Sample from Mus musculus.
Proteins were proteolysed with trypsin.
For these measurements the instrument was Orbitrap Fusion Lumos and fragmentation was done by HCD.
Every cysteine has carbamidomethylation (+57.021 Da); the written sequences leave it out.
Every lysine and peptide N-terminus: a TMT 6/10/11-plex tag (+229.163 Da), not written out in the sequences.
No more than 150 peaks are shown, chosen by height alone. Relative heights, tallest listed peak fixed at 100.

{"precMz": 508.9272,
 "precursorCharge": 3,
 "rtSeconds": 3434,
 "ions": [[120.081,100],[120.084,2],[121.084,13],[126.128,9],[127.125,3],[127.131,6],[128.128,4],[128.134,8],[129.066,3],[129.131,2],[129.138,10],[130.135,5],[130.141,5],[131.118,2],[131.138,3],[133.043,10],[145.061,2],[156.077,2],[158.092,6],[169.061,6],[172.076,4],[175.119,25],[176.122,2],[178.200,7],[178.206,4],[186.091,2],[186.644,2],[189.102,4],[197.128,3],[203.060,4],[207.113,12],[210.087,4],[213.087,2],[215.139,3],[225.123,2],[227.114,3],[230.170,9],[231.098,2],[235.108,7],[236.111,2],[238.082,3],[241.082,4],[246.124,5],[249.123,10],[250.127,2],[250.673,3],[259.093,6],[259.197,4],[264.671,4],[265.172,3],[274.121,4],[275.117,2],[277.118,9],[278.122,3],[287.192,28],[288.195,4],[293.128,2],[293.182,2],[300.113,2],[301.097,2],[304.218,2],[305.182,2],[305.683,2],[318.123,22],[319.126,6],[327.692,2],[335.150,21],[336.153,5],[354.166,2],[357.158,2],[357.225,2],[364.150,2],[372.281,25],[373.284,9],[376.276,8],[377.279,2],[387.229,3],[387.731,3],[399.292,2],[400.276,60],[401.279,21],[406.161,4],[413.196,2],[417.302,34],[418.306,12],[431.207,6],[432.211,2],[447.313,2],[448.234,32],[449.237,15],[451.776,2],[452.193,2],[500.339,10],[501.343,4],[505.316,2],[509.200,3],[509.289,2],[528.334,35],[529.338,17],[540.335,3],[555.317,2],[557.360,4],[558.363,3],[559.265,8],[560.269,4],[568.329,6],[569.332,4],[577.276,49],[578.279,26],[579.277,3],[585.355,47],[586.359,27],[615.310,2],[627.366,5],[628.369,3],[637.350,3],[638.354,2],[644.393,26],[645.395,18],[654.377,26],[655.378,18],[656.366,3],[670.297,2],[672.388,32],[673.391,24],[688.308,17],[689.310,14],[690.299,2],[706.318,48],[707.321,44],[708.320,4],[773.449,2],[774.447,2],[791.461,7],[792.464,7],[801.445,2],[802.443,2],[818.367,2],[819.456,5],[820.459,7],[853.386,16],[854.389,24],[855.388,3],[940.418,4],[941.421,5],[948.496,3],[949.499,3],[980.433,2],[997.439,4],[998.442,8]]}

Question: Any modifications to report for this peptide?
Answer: The answer is no.

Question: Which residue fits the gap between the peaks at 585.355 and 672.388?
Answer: Subtraction gives 87.033, which matches the residue mass of serine (S) (87.032).

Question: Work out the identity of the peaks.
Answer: imm(F) = 120.081, imm(F) 13C = 121.084, reporter = 126.128, reporter = 127.125, reporter = 127.131, reporter = 128.128, reporter = 128.134, reporter = 129.131, reporter = 129.138, reporter = 130.135, reporter = 130.141, reporter = 131.138, imm(C(cam)) = 133.043, int GS = 145.061, y1-NH3 = 158.092, y1 = 175.119, y1 13C = 176.122, int SF-CO = 207.113, tag ion = 230.170, int EE-CO = 231.098, int SF = 235.108, int SF 13C = 236.111, int EE-H2O = 241.082, int FE-CO = 249.123, int FE-CO 13C = 250.127, int EE = 259.093, a1 = 259.197, int LC = 274.121, int FE = 277.118, int FE 13C = 278.122, b1 = 287.192, b1 13C = 288.195, y2-NH3 = 318.123, y2-NH3 13C = 319.126, y2 = 335.150, y2 13C = 336.153, int SFE = 364.150, a2 = 372.281, a2 13C = 373.284, b2 = 400.276, b2 13C = 401.279, int FEE = 406.161, y3-NH3 = 431.207, y3-NH3 13C = 432.211, y3 = 448.234, y3 13C = 449.237, a3 = 500.339, a3 13C = 501.343, b3 = 528.334, b3 13C = 529.338, a4 = 557.360, a4 13C = 558.363, y4-H2O = 559.265, y4-H2O 13C = 560.269, b4-NH3 = 568.329, b4-NH3 13C = 569.332, y4 = 577.276, y4 13C = 578.279, y4 13C2 = 579.277, b4 = 585.355, b4 13C = 586.359, a5 = 644.393, a5 13C = 645.395, b5-H2O = 654.377, b5-H2O 13C = 655.378, b5 = 672.388, b5 13C = 673.391, y5-H2O = 688.308, y5-H2O 13C = 689.310, y5 = 706.318, y5 13C = 707.321, y5 13C2 = 708.320, a6 = 791.461, a6 13C = 792.464, b6-H2O = 801.445, b6 = 819.456, y6 = 853.386, y7 = 940.418, y7 13C = 941.421, b7 = 948.496, b7 13C = 949.499, y8 = 997.439

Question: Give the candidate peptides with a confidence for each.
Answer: GLQGSFEELCR
Estimated confidence: 99%
Other possibilities: none found

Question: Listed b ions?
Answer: b1, b2, b3, b4, b5, b6 and b7.

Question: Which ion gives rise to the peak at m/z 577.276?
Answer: The signal at m/z 577.276 is annotated y4: the last 4 residues (ELCR), charge 1+.

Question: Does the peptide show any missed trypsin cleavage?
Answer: Missed cleavages: none.